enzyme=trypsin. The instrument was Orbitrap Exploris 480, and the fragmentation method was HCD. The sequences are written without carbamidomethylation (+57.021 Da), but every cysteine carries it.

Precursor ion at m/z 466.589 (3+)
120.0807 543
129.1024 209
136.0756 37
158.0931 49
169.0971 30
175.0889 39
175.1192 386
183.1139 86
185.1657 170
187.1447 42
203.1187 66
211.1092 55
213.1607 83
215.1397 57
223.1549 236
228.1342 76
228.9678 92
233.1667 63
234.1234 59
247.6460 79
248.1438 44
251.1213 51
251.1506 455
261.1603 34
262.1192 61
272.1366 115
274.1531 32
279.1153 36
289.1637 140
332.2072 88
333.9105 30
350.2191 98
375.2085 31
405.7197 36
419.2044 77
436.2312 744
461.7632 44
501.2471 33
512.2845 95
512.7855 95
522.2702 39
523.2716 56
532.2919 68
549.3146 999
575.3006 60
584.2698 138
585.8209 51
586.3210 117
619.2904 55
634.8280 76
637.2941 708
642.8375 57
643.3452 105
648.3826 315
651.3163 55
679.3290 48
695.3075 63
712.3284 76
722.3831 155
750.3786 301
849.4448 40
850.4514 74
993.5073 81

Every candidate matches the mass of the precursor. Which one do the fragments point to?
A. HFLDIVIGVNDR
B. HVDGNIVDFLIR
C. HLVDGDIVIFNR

Chosen: C (HLVDGDIVIFNR). The counts of b and y ions that match are 1 for A, 2 for B and 11 for C.

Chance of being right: 0.99
Labelled peaks:
549.3146,y4+
436.2312,y3+
637.2941,b6+
120.0807,imm F
251.1506,b2+
175.1192,y1+
648.3826,y5+
750.3786,b7+
223.1549,a2+
185.1657,int LV-CO
722.3831,a7+
289.1637,y2+
272.1366,y2-NH3+
350.2191,b3+
332.2072,b3-H2O+
213.1607,int LV
419.2044,y3-NH3+
532.2919,y4-NH3+
233.1667,int IF-CO
262.1192,int FN
234.1234,int FN-CO
619.2904,b6-H2O+
158.0931,y1-NH3+
849.4448,b8+
522.2702,b5+
261.1603,int IF